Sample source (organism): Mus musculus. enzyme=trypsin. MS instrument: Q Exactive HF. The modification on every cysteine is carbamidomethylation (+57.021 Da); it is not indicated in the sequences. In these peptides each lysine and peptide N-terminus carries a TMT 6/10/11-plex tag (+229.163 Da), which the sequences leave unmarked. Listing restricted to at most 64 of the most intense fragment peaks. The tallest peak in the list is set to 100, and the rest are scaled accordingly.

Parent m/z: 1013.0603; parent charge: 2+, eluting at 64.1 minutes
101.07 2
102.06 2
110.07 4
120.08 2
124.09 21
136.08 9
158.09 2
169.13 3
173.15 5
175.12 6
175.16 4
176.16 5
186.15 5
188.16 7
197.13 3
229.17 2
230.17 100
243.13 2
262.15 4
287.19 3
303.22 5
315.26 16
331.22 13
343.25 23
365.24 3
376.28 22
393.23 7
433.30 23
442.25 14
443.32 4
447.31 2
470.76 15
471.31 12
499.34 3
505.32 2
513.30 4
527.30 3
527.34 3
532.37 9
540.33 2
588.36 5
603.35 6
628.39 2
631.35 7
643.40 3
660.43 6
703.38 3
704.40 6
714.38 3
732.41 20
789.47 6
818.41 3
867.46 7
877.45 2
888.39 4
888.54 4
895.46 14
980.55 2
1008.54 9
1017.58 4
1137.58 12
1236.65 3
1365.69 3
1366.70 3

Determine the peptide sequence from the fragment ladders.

Precursor at m/z 1013.0603 and 2+, hence neutral mass 2024.106 Da.

From a start of water plus a proton (19.018), the y ions read from the C-terminal end:
y1 376.28: +357.26 = K(+229.16)
y2 433.30: +57.02 = G
y3 532.37: +99.07 = V
y4 660.43: +128.06 = Q
y5 789.47: +129.04 = E
y6 888.54: +99.07 = V
y7 1017.58: +129.04 = E
Gap between the last y ion and the whole peptide (MH+): 1007.53 = a gap, not read here

b series read N-terminus first; origin at a proton (1.007):
b1 343.25: +342.24 = L/I with the terminal +229.16
b2 471.31: +128.06 = Q
b3 631.35: +160.04 = C(+57.02)
b5 895.46: +264.11 = tentatively T + Y, order unknown
b6 1008.54: +113.08 = L/I
b7 1137.58: +129.04 = E
b8 1236.65: +99.07 = V
b9 1365.69: +129.04 = E

Result: LQC[gap 264.11]LEVEQVGK, incomplete where a mass is shown. L is written for L/I.

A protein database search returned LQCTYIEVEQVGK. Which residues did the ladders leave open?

264.11 Da is TY, whose residues add up to 264.111.
The whole peptide comes to 2024.102 Da, against 2024.106 measured.

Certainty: very high
Interpreted peaks:
| m/z | ion |
|---|---|
| 376.28 | y1 |
| 433.30 | y2 |
| 532.37 | y3 |
| 660.43 | y4 |
| 789.47 | y5 |
| 888.54 | y6 |
| 1017.58 | y7 |
| 343.25 | b1 |
| 471.31 | b2 |
| 631.35 | b3 |
| 895.46 | b5 |
| 1008.54 | b6 |
| 1137.58 | b7 |
| 1236.65 | b8 |
| 1365.69 | b9 |
| 643.40 | y4-NH3 |
| 714.38 | b4-H2O |
| 877.45 | b5-H2O |
| 315.26 | a1 |
| 443.32 | a2 |
| 603.35 | a3 |
| 867.46 | a5 |
| 980.55 | a6 |
| 101.07 | Q immonium |
| 102.06 | E immonium |
| 136.08 | Y immonium |
| 230.17 | cleaved tag |
| 1366.70 | b9 iso1 |